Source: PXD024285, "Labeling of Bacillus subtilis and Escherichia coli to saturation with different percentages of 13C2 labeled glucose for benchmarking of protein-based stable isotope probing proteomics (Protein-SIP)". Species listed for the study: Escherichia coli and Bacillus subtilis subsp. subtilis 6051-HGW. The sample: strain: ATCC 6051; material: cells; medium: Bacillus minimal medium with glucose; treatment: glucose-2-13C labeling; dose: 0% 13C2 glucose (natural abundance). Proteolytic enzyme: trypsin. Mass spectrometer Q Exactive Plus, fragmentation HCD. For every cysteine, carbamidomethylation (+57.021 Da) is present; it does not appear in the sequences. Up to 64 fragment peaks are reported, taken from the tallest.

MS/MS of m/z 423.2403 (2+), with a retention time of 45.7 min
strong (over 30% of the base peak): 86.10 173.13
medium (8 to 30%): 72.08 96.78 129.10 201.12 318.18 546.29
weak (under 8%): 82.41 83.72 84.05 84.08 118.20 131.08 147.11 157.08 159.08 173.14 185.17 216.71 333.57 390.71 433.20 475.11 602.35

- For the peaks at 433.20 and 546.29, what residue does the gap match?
  The residue mass of leucine or isoleucine (L/I) is 113.08, which matches the gap of 113.09.

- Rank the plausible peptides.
  SIVLDGNK
Estimated confidence: confident

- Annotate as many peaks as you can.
  72.08 = V immonium; 84.08 = K-NH3 immonium; 86.10 = L/I immonium; 129.10 = y1-H2O; 147.11 = y1; 173.13 = a2; 201.12 = b2; 318.18 = y3; 433.20 = y4; 546.29 = y5

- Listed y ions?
  y1, y3, y4 and y5.